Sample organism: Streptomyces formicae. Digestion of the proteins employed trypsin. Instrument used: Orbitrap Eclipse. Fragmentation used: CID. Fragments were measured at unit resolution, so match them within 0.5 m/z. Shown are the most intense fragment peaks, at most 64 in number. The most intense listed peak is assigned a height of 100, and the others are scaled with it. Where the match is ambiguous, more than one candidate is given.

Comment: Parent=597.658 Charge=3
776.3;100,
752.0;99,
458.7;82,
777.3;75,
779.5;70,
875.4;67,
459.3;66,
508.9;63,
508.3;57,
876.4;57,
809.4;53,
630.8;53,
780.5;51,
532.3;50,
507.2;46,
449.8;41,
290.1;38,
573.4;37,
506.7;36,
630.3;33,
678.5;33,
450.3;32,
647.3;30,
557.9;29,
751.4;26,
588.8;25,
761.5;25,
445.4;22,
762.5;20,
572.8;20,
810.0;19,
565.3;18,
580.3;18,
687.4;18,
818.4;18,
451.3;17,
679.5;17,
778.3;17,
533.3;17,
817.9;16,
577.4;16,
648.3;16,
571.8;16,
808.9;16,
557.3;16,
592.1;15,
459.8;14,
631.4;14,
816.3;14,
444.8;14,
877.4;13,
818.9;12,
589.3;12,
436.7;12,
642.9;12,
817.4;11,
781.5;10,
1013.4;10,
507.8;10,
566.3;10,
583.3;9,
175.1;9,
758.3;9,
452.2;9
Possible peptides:
  [TMTpro]-FLLTHVEDIEDR (confidence 99%)
Modified residues: a TMTpro tag on the N-terminus
Formula: C74[13C]7H128N18[15N]2O25
Theoretical neutral mass: 1789.9535 Da
Backbone bonds with an ion: 9 of 11
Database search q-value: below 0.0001
From protein: GGDEF domain protein (KY5_3684c, A0A291QAQ3)
Position in protein: 314-325
Organism: Streptomyces formicae
Measured neutral mass: 1789.952 Da
Residues whose order the peaks leave open: F1-L2, I9-E10
Assigned peaks:
m/z 175.1: y1
m/z 290.1: y2
m/z 458.7: b5++
m/z 506.7: y8++
m/z 508.3: b6++
m/z 532.3: y4
m/z 533.3: y4 isotope
m/z 557.3: y9++
m/z 565.3: b2
m/z 572.8: b7++
m/z 630.8: b8++
m/z 647.3: y5
m/z 648.3: y5 isotope
m/z 678.5: b3
m/z 679.5: b3 isotope
m/z 751.4: b10++
m/z 758.3: y6-H2O
m/z 761.5: b4-H2O
m/z 776.3: y6
m/z 779.5: b4
m/z 809.4: b11++
m/z 875.4: y7